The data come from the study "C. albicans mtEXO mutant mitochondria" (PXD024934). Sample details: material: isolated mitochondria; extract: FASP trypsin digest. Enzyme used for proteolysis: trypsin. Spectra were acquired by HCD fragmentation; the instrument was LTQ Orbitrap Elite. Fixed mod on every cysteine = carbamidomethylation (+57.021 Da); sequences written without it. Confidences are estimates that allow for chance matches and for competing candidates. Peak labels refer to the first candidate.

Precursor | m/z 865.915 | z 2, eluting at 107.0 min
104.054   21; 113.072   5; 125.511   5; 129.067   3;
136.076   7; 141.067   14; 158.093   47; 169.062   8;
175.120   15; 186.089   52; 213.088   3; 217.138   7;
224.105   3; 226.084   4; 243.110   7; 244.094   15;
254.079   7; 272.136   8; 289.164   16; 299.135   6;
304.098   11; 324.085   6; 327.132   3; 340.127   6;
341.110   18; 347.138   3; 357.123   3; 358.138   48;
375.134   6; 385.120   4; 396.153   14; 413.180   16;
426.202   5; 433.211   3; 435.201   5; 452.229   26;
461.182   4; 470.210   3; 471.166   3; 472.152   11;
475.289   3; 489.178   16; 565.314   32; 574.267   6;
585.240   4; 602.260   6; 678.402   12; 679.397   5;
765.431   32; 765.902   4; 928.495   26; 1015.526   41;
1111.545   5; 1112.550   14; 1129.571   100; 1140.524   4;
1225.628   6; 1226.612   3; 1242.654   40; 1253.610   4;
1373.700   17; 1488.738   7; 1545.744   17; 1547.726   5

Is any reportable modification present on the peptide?
No modifications to list.

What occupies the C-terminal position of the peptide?
Arginine, symbol R.

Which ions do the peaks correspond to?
{"y1": 175.12, "y2": 289.16, "y3": 452.23, "y4": 565.31, "y5": 678.40, "y6": 765.43, "y7": 928.50, "y8": 1015.53, "y9": 1129.57, "y10": 1242.65, "y11": 1373.70, "y12": 1488.74, "y13": 1545.74, "b2": 186.09, "b3": 243.11, "b4": 358.14, "b5": 489.18, "b6": 602.26, "y2-NH3": 272.14, "y3-NH3": 435.20, "y9-NH3": 1112.55, "y10-NH3": 1225.63, "b2-NH3": 169.06, "b3-NH3": 226.08, "b4-H2O": 340.13, "b4-NH3": 341.11, "b5-H2O": 471.17, "b5-NH3": 472.15, "b6-NH3": 585.24, "a2": 158.09, "a5": 461.18, "a6": 574.27, "internal-AG": 129.07, "internal-AGD": 244.09, "internal-GDM": 304.10, "internal-AGDM": 375.13, "imm M": 104.05, "imm Y": 136.08}

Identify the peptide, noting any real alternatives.
1) NAGDMINSYSILYNR (very strong)

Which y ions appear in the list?
y1, y2, y3, y4, y5, y6, y7, y8, y9, y10, y11, y12 and y13.

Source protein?
ATP synthase subunit gamma (ATP3, A0A1D8PRY3), residues 259 to 273.

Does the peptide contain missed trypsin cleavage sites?
Zero.